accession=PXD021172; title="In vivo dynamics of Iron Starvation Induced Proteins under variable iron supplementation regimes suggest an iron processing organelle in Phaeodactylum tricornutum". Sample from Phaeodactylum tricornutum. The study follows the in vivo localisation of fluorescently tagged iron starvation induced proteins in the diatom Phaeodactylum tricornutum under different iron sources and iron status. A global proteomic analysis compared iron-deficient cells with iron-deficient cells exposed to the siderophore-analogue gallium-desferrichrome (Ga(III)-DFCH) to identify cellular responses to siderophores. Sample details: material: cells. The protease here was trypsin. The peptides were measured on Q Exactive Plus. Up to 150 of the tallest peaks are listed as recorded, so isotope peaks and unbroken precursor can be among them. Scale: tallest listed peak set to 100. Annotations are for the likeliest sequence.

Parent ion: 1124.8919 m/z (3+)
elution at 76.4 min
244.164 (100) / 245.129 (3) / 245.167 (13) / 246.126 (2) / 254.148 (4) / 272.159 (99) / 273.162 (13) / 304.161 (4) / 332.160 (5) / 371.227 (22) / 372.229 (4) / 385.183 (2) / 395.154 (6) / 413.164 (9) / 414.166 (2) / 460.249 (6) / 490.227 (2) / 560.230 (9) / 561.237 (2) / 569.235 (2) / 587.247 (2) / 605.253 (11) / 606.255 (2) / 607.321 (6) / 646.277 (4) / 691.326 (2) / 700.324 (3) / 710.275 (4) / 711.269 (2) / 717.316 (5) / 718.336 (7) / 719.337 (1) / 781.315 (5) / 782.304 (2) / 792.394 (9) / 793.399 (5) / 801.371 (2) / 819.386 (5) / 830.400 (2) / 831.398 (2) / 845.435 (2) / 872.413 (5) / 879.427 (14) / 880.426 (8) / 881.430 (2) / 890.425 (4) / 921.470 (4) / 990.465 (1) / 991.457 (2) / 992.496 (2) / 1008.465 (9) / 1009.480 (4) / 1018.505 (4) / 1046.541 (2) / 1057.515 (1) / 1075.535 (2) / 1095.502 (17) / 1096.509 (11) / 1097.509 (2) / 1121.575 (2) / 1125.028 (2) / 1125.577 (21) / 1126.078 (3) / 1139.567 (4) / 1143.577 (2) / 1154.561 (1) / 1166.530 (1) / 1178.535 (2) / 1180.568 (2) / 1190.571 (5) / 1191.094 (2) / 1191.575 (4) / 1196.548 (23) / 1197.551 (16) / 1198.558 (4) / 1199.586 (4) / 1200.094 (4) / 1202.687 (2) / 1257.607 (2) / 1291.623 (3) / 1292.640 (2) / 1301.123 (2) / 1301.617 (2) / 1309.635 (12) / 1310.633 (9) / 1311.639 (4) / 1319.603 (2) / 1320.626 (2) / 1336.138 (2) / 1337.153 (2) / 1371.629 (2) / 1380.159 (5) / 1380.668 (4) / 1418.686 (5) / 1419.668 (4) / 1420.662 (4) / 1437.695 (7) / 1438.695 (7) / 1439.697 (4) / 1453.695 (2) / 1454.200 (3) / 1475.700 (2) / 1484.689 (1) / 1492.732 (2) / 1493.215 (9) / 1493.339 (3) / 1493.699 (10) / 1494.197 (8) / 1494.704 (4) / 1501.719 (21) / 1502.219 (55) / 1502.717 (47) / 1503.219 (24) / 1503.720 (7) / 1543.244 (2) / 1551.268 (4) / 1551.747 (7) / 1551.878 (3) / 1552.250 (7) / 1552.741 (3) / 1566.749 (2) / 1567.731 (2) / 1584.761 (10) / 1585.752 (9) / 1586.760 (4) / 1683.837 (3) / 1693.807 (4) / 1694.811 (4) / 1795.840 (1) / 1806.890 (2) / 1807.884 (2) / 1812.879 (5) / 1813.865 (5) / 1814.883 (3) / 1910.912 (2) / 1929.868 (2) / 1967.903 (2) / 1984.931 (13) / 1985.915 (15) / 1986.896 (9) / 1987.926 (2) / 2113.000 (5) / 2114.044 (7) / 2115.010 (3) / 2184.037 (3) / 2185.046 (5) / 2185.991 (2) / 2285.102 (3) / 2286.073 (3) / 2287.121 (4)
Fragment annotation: y_2+ +ER at 304.161, y_4+ +GV at 460.249, y_5+ +F at 607.321, y_7+ +GQ at 792.394, y_8+ +S at 879.427, y_9+ +E at 1008.465, y_10+ +S at 1095.502, y_11+ +T at 1196.548, y_12+ +L at 1309.635, y_13+ +Q at 1437.695, y_14+ +F at 1584.761, y_15+ +V at 1683.837, y_16+ +E at 1812.879, y_18+ +GD at 1984.931, y_19+ +K at 2113.000, y_20+ +A at 2184.037, y_21+ +T at 2285.102, y_22++ +I at 1199.586, y_25++ +ASD at 1336.138, y_28++ +PFS at 1501.719, y_29++ +V at 1551.268, b_2+ +[Carbamidomethyl]-TL at 272.159, b_3+ +V at 371.227, b_21++ at 1139.567, y_9-H2O+ at 990.465, y_9-NH3+ at 991.457, y_11-H2O+ at 1178.535, y_12-H2O+ at 1291.623, y_13-H2O+ at 1419.668, y_14-H2O+ at 1566.749, y_14-NH3+ at 1567.731, y_16-NH3+ at 1795.840, y_18-NH3+ at 1967.903, y_22-H2O++ at 1190.571, y_22-NH3++ at 1191.094, y_28-H2O++ at 1492.732, y_28-NH3++ at 1493.215, b_2-H2O+ at 254.148, a_2+ at 244.164, int PF at 245.129, int PFS at 332.160, int PFSAS at 490.227, int PFSASD at 605.253, a_2+ M+1 at 245.167, b_2+ M+1 at 273.162, b_3+ M+1 at 372.229, int PFSASD M+1 at 606.255, y_7+ M+1 at 793.399, y_8+ M+1 at 880.426, y_8+ M+2 at 881.430, y_10+ M+1 at 1096.509, y_10+ M+2 at 1097.509, y_11+ M+1 at 1197.551, y_11+ M+2 at 1198.558, y_22++ M+1 at 1200.094, y_12+ M+1 at 1310.633, y_12+ M+2 at 1311.639, y_13-H2O+ M+1 at 1420.662, y_13+ M+1 at 1438.695, y_13+ M+2 at 1439.697, y_28++ M+1 at 1502.219, y_28++ M+2 at 1502.717, y_28++ M+3 at 1503.219, y_14+ M+1 at 1585.752, y_14+ M+2 at 1586.760, y_20+ M+1 at 2185.046
Proposed sequence: [Carbamidomethyl]-TLVPFSASDITAKGDEVFQLTSESGQFGVER, 70%